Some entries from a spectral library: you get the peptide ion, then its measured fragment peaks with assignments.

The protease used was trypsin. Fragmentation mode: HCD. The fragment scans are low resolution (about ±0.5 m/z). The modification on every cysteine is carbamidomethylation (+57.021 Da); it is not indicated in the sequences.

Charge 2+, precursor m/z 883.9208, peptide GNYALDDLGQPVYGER
175.23(955) "y1";
201.31(407);
228.87(224);
262.19(711);
309.05(246);
310.25(295);
330.26(466);
335.24(610) "b3";
356.20(333);
360.26(468);
361.19(549) "y3";
362.19(246);
376.18(442);
382.32(307);
391.05(226);
402.85(278);
405.38(242);
414.35(288);
436.34(219);
453.43(544) "y8²⁺";
463.22(301);
471.23(356);
472.30(420);
474.19(706);
489.13(218);
506.39(421);
542.28(335);
545.51(252);
552.26(256);
589.26(363);
628.71(222);
632.55(414);
642.13(224);
643.43(324);
658.80(356);
665.36(221);
667.07(425);
674.60(417);
720.41(876) "y6";
721.55(430) "y6 M+1";
730.48(255);
737.38(234);
766.46(223);
767.34(259);
779.05(298);
783.76(262);
866.61(558);
868.80(287);
875.30(526) "prec-H2O²⁺";
905.49(1000) "y8";
936.22(236);
970.70(276);
1018.59(395) "y9";
1025.52(244);
1074.60(436);
1119.68(304);
1120.67(501);
1133.73(722) "y10";
1145.81(252);
1193.38(240);
1229.78(231);
1248.75(669) "y11";
1250.73(231);
1398.97(223)
Probability: 0.99

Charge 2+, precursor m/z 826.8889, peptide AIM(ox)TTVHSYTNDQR
185.08(180) "b2";
187.28(316);
248.31(319);
249.26(139);
254.07(243);
261.83(190);
268.23(384);
289.13(237);
299.20(166);
303.23(837) "y2";
327.05(162);
332.20(404) "b3";
335.39(192);
405.12(197);
420.36(180);
433.16(441) "b4";
434.19(571);
438.38(145);
467.68(199);
481.09(215);
489.21(356);
498.57(159);
536.67(162);
554.38(257);
571.46(165);
584.93(162);
606.28(195);
608.36(495);
609.15(285);
642.42(355);
685.17(172);
689.12(212);
697.14(258);
721.78(321);
724.79(195);
764.48(623);
765.41(222);
776.33(175);
779.94(250);
793.30(371);
795.30(271);
796.60(200) "y6";
810.17(180);
839.44(191) "b8-H2O";
843.62(265);
866.47(169) "y7-NH3";
883.65(406) "y7";
884.50(233) "y7 M+1";
901.04(835);
933.38(190);
935.35(147);
967.81(265);
1020.60(1000) "y8 or b9";
1021.64(164);
1022.37(148);
1024.05(161);
1221.92(180);
1261.77(272);
1289.10(175);
1306.07(170);
1321.90(163) "y11";
1404.61(147);
1405.88(185);
1479.91(149)
Probability: 0.99

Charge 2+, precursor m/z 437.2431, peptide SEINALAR
102.14(51);
120.20(75);
126.17(114);
129.15(91);
130.14(30);
136.15(47);
143.17(67);
144.20(47);
147.10(35);
153.25(30);
154.06(123);
157.22(65) "y1-H2O";
158.24(28);
169.16(66);
171.14(157);
175.18(177) "y1";
183.21(29);
185.18(76);
186.15(53);
187.34(26);
189.14(547) "a2";
191.18(30);
197.20(62);
199.17(31) "b2-H2O";
200.12(43);
201.18(29);
211.17(30);
215.16(59);
217.17(588) "b2";
225.17(26);
228.19(42);
229.22(85) "y2-NH3";
243.19(30);
246.26(123) "y2";
256.18(41);
282.27(40);
284.16(33);
298.55(28);
299.25(104);
342.23(47);
343.25(56);
359.27(188) "y3";
367.27(25);
370.31(38);
375.24(40);
390.30(26);
410.31(31);
417.38(26);
430.38(309) "y4";
431.38(29) "y4 M+1";
526.51(41);
527.35(106) "y5-NH3";
544.45(1000) "y5";
545.56(71) "y5 M+1";
555.44(55);
640.50(40) "y6-NH3";
654.40(26);
657.57(843) "y6";
658.55(135) "y6 M+1";
668.48(51);
770.81(47);
771.65(37);
774.60(45);
786.56(32) "y7"
Probability: 0.99